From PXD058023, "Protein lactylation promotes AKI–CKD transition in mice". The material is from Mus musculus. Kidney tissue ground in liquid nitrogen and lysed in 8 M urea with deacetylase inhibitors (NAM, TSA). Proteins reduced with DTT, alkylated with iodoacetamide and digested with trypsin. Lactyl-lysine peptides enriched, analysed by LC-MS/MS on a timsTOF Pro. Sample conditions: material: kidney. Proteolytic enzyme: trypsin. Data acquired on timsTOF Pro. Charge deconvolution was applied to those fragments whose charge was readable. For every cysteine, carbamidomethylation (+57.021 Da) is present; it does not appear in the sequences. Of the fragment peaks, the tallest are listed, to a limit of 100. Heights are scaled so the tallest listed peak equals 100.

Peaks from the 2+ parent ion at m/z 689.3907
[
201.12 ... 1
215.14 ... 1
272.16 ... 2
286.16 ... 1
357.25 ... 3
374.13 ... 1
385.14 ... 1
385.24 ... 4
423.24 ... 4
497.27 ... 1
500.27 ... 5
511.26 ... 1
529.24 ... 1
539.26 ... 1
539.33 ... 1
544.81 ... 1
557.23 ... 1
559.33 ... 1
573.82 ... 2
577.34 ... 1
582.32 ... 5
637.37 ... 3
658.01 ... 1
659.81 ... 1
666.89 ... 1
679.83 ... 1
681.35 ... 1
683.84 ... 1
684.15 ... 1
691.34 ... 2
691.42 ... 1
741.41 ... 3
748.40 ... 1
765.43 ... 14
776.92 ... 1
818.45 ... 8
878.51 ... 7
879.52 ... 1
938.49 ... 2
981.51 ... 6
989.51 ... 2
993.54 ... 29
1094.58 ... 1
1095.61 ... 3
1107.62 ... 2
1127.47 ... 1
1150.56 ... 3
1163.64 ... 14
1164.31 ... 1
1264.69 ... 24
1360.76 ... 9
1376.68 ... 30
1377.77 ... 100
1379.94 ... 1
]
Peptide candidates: {"ITGLDLQK(hib)TFR": 0.90}
Mods: hydroxyisobutyrylation on K8
Formula: C62H104N16O19
Calculated mass: 1376.7664 Da
Explained intensity: 70%
Bonds covered: 8 of 10
From protein: Small ribosomal subunit protein mS22 (Mrps22, Q9CXW2)
Organism: Mus musculus
Stretches of unproven order: T9-R11
Marked peaks: 423.24 (y3), 637.37 (y4), 765.43 (y5), 878.51 (y6), 993.54 (y7), 497.27 (y7^2), 1163.64 (y9), 582.32 (y9^2), 1264.69 (y10), 215.14 (b2), 272.16 (b3), 385.24 (b4), 500.27 (b5), 741.41 (b7), 748.40 (y5-NH3), 544.81 (y8-H2O^2), 573.82 (y9-NH3^2), 357.25 (a4), 1377.77 (parent)